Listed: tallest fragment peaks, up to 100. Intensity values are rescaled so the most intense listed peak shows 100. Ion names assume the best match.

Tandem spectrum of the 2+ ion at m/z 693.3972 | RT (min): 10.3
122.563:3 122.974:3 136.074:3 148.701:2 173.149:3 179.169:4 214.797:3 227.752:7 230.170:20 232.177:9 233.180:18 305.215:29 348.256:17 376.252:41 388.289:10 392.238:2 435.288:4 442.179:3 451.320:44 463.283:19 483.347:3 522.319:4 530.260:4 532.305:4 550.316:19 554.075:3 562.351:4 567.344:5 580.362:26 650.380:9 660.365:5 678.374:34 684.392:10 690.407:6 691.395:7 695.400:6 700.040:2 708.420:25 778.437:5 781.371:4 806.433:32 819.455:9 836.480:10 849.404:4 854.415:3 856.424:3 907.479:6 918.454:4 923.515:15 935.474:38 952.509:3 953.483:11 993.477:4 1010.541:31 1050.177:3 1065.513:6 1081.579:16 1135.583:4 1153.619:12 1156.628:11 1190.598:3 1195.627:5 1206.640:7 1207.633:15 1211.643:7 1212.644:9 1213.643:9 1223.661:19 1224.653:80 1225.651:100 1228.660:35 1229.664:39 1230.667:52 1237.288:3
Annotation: y1 +K[+304.2071] = 451.32 | y2 +E = 580.36 | y3 +Q = 708.42 | y4 +Q = 836.48 | y5 +S = 923.52 | y6 +S = 1010.54 | b1 +[+304.2071]-A = 376.25 | b2 +S = 463.28 | b3 +S = 550.32 | b4 +Q = 678.37 | b5 +Q = 806.43 | b6 +E = 935.47 | y2-H2O = 562.35 | y3-H2O = 690.41 | y3-NH3 = 691.40 | y4-NH3 = 819.46 | b3-H2O = 532.31 | b4-H2O = 660.37 | b6-NH3 = 918.45 | a1 = 348.26 | a2 = 435.29 | a3 = 522.32 | a4 = 650.38 | a5 = 778.44 | a6 = 907.48 | precursor-H2O++ = 684.39 | whole tag = 305.22
Rank 1: [+304.2071]-ASSQQEK[+304.2071], 0.99
Modifications: a TMTpro tag on the N-terminus and a TMTpro tag on K7
Molecular formula: C46[13C]14H102N12[15N]4O20
Monoisotopic mass: 1384.7807 Da
Share of listed intensity explained: 44%
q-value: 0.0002
Protein: LIM domain and actin-binding protein 1 (LIMA1, Q9UHB6)
Precursor neutral mass: 1384.780 Da

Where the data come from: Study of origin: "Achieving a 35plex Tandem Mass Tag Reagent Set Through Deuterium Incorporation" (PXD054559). Sample organism: Homo sapiens. Sample conditions: material: cells. Digestion: trypsin. Fragmentation used: HCD.